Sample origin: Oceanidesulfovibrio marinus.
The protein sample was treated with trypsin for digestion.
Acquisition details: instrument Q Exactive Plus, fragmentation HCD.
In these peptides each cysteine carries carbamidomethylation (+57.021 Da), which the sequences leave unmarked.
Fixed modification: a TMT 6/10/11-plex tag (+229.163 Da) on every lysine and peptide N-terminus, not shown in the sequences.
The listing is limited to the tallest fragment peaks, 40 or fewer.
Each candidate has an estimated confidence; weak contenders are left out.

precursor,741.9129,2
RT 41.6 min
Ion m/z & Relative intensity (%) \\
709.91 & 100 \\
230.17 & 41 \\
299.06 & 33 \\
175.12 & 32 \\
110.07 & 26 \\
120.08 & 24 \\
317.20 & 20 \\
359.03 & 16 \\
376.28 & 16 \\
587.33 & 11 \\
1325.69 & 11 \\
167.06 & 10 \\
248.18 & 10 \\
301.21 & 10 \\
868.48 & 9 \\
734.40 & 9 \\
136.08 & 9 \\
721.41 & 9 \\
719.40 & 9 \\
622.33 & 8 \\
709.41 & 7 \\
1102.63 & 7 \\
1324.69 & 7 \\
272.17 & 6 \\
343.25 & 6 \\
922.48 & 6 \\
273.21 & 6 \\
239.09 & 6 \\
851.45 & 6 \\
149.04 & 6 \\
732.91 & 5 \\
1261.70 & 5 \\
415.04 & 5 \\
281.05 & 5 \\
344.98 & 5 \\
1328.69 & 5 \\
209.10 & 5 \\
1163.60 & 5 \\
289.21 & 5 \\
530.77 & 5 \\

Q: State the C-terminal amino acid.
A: The residue is arginine (R).

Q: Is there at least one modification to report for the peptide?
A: No reportable modification.

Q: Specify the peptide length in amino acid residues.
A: Length: 11 residues.

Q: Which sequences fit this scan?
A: AYSAVFPTLER (confidence 0.99)

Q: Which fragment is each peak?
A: 120.08 (F immonium), 136.08 (Y immonium), 175.12 (y1), 230.17 (tag ion), 273.21 (a1), 301.21 (b1), 622.33 (b4), 721.41 (b5), 732.91 (prec-H2O^2), 868.48 (b6)

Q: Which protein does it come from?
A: Ornithine cyclodeaminase (E8L03_11110, A0ABX6NFQ2), residues 140 to 150.

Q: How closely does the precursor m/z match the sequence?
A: The theoretical value, m/z 741.9113, yields a relative error of +2.1 ppm.

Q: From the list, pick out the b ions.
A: b1, b4, b5 and b6.